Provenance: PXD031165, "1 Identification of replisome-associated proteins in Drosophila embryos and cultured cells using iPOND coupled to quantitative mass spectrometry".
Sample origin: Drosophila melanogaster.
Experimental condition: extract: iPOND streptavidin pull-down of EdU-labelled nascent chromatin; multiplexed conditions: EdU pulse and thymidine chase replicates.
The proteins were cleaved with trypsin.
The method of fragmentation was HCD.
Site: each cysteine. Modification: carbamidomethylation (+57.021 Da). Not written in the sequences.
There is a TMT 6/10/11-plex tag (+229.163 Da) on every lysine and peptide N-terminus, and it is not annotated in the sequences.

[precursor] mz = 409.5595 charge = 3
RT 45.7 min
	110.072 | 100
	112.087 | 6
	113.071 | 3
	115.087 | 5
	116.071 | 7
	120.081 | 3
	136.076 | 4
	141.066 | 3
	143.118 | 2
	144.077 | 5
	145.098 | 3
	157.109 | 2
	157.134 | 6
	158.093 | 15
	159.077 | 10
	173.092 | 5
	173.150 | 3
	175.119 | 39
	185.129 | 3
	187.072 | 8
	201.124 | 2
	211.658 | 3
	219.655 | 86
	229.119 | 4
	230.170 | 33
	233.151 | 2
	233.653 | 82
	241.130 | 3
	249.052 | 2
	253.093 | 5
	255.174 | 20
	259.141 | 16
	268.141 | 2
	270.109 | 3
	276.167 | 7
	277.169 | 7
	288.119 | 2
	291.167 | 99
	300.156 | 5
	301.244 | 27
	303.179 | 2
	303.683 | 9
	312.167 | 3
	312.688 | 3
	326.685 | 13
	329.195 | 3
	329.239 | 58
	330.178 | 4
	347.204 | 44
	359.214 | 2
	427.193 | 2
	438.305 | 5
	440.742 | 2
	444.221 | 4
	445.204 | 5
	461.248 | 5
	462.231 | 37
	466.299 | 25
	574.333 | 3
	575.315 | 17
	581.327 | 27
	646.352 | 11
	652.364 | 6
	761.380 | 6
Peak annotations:
mz,ion
175.119,y1 +R
276.167,y2 +T
347.204,y3 +A
462.231,y4 +N[Deamidated]
575.315,y5 +L
646.352,y6 +A
761.380,y7 +D
329.239,b1 +V
466.299,b2 +H
233.653,b2 2+
581.327,b3 +D
291.167,b3 2+
652.364,b4 +A
326.685,b4 2+
440.742,b6 2+ +LN[Deamidated]
157.109,y1-H2O
158.093,y1-NH3
259.141,y2-NH3
329.195,y3-H2O
330.178,y3-NH3
444.221,y4-H2O
445.204,y4-NH3
301.244,a1
438.305,a2
145.098,AT-CO internal
157.134,AL-CO internal
159.077,DA-CO internal
173.092,AT internal
185.129,AL internal
187.072,DA internal
201.124,LN[Deamidated]-CO internal
229.119,LN[Deamidated] internal
253.093,HD internal
270.109,N[Deamidated]AT-H2O internal
288.119,N[Deamidated]AT internal
300.156,DAL internal
110.072,imm(H)
112.087,imm(R-NH3)
230.170,whole tag
Putative peptide: VHDALN[Deamidated]ATR (99%)
Chemical formula: C49[13C]4H88N15[15N]O17
Theoretical neutral mass: 1225.6618 Da
Precursor mass error: -4.2 ppm
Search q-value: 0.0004
Source protein: Heat shock protein 60A (Hsp60A, O02649)
Protein's organism: Drosophila melanogaster
Precursor neutral mass: 1225.657 Da
Order not fixed by the main ion series: none